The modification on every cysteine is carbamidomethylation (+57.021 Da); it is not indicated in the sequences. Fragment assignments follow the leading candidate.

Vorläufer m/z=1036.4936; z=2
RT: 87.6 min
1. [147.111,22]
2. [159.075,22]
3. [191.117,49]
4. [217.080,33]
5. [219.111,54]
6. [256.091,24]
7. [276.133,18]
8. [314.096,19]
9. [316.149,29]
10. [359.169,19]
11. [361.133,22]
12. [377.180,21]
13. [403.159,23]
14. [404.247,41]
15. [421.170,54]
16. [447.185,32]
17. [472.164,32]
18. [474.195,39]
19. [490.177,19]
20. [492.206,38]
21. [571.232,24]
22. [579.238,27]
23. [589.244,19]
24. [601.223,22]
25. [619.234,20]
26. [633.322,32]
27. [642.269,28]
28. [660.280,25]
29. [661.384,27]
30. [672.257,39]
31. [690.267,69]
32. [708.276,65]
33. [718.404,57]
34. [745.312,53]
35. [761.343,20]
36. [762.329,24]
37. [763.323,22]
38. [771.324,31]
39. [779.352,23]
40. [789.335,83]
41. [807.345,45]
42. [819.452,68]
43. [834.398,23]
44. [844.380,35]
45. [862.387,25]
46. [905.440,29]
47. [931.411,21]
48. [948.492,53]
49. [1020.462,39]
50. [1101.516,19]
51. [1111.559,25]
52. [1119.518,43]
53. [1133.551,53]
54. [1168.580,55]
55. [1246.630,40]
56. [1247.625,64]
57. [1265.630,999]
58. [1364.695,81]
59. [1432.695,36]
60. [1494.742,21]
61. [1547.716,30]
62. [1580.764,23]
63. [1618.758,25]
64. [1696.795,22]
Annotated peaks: [(147.111, "y1 +K"), (404.247, "y4 +SGI"), (661.384, "y7 +GTV"), (718.404, "y8 +G"), (819.452, "y9 +T"), (948.492, "y10 +E"), (1111.559, "y11 +Y"), (1168.580, "y12 +G"), (1265.630, "y13 +P"), (633.322, "y13^2"), (1364.695, "y14 +V"), (1580.764, "y16 +SE"), (219.111, "b2 +AF"), (276.133, "b3 +G"), (377.180, "b4 +T"), (492.206, "b5 +D"), (579.238, "b6 +S"), (708.276, "b7 +E"), (807.345, "b8 +V"), (1247.625, "y13-H2O"), (359.169, "b4-H2O"), (474.195, "b5-H2O"), (690.267, "b7-H2O"), (789.335, "b8-H2O"), (191.117, "a2"), (779.352, "a8"), (159.075, "GT internal"), (217.080, "TD internal"), (316.149, "SEV internal"), (361.133, "GTDS internal"), (421.170, "FGTD internal"), (447.185, "PGYE internal")]
Best match: AFGTDSEVPGYETGGTVSGIK [0.99]
Modifications: none
Molecular formula: C90H138N22O34
Theoretical neutral mass: 2070.9746 Da
Error: -0.9 ppm
Explained intensity: 72%
Cleavages seen: 15 of 20
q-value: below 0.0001
From protein: AHNAK nucleoprotein (AHNAK, A0A671VWS5)
Protein positions: 385-405
Organism: Sparus aurata

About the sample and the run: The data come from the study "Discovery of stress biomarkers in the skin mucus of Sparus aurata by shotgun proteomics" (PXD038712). The sample derives from Sparus aurata. Sample details: material: skin mucus; treatment: hypoxia. For digestion, trypsin was used. Source instrument: Q Exactive.